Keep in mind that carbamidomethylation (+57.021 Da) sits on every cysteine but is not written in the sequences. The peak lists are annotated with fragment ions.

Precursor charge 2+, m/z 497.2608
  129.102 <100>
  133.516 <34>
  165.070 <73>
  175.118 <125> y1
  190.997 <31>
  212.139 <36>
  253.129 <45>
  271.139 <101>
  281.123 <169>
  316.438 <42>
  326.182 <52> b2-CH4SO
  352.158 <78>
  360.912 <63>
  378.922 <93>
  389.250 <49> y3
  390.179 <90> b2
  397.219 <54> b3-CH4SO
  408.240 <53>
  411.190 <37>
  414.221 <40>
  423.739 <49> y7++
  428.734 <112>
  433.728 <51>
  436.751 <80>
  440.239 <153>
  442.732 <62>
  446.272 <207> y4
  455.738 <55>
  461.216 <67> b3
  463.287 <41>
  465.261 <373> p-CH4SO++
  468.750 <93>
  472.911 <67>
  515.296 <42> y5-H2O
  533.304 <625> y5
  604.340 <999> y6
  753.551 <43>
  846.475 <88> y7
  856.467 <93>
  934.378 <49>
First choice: M(+15.99)K(+114.04)ASGTLR (confidence 99%)
Theoretical neutral mass: 992.5073 Da; Bonds covered: 6 of 7; From protein: Large ribosomal subunit protein eL20 (RPL18A, Q02543); Location: 1-8; Measured neutral mass: 992.507 Da

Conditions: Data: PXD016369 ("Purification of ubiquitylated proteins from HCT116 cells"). Taxonomy: Homo sapiens. Conditions of this sample: strain: HCT116; material: cells; health: colon carcinoma; treatment: untreated; dose: 0 M; time: 0 min; extract: di-Gly peptide enrichment of TUBE-captured ubiquitylated proteins. The enzyme used for digestion was trypsin. Instrument of acquisition: Q Exactive.